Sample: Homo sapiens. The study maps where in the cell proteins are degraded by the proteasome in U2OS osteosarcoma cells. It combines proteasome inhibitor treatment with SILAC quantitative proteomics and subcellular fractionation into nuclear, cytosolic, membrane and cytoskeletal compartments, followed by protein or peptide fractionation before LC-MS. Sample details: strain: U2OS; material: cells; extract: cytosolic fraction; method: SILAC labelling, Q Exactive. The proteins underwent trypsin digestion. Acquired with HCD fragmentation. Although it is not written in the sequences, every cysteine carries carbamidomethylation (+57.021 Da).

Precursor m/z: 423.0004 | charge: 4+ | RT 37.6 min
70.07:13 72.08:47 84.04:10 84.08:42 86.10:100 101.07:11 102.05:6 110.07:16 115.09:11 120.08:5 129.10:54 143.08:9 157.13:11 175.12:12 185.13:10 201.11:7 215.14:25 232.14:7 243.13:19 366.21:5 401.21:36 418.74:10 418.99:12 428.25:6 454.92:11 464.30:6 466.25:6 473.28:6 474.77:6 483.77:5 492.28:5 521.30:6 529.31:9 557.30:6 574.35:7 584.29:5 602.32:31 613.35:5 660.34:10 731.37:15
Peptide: KVVHIEQGGLVKPER
Reliability: 99%
Monoisotopic mass: 1687.9733 Da
Mass error: -0.5 ppm
Matched intensity: 69%
Bond coverage: 9 of 14
Protein: Heat shock factor protein 1 (HSF1, Q00613)
Precursor neutral mass: 1687.972 Da
Order not shown by the fragments: K1-V2, I5-E6, L10-V11, P13-E14
Explained peaks: 86.10 imm. L/I, 72.08 imm. V, 84.08 imm. K-NH3, 401.21 y3, 215.14 IE-CO internal, 243.13 IE internal, 110.07 imm. H, 70.07 imm. P, 418.99 prec-NH3^4+ isotope, 175.12 y1, 101.07 imm. Q, 454.92 y12^3+, 418.74 prec-NH3^4+, 84.04 imm. E-H2O, 529.31 y4, 201.11 y3^2+, 102.05 imm. E, 464.30 b4, 474.77 b9^2+, 428.25 y8^2+, 466.25 b9-NH3^2+, 613.35 y11^2+, 483.77 y9-NH3^2+, 492.28 y9^2+, 366.21 y13^4+